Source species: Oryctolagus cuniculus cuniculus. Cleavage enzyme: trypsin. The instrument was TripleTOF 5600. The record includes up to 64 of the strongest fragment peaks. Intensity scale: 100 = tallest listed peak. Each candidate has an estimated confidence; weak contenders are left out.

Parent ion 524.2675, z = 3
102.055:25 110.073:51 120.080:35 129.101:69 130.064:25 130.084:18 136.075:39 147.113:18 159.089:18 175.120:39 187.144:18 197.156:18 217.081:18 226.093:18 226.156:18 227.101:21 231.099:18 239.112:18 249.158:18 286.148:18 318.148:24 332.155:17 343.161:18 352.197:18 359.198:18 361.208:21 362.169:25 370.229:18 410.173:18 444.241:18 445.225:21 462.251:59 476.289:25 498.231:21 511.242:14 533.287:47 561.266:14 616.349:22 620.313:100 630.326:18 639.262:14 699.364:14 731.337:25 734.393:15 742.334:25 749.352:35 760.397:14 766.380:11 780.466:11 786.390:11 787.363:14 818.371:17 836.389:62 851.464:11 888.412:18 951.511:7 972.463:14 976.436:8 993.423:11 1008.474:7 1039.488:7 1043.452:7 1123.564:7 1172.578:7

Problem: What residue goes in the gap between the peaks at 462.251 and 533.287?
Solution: The interval measures 71.036 and matches alanine (A), residue mass 71.037.

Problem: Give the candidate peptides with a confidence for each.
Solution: KALYGTTSESATWR
ID confidence: almost certain, 99%

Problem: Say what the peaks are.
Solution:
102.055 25 imm. E
110.073 51 unknown
120.080 35 unknown
129.101 69 unknown
130.064 25 unknown
130.084 18 unknown
136.075 39 imm. Y
147.113 18 unknown
159.089 18 imm. W
175.120 39 y(1)
187.144 18 unknown
197.156 18 unknown
217.081 18 unknown
226.093 18 unknown
226.156 18 unknown
227.101 21 unknown
231.099 18 unknown
239.112 18 unknown
249.158 18 unknown
286.148 18 unknown
318.148 24 unknown
332.155 17 unknown
343.161 18 unknown
352.197 18 unknown
359.198 18 b(7)-18^2
361.208 21 unknown
362.169 25 unknown
370.229 18 unknown
410.173 18 unknown
444.241 18 y(3)-18
445.225 21 y(3)-17
462.251 59 y(3)
476.289 25 b(4)
498.231 21 unknown
511.242 14 b(10)-17^2
533.287 47 y(4)
561.266 14 unknown
616.349 22 b(6)-18
620.313 100 y(5)
630.326 18 unknown
639.262 14 unknown
699.364 14 unknown
731.337 25 y(6)-18
734.393 15 unknown
742.334 25 unknown
749.352 35 y(6)
760.397 14 unknown
766.380 11 unknown
780.466 11 unknown
786.390 11 unknown
787.363 14 unknown
818.371 17 y(7)-18
836.389 62 y(7)
851.464 11 unknown
888.412 18 unknown
951.511 7 unknown
972.463 14 unknown
976.436 8 unknown
993.423 11 unknown
1008.474 7 unknown
1039.488 7 unknown
1043.452 7 unknown
1123.564 7 unknown
1172.578 7 unknown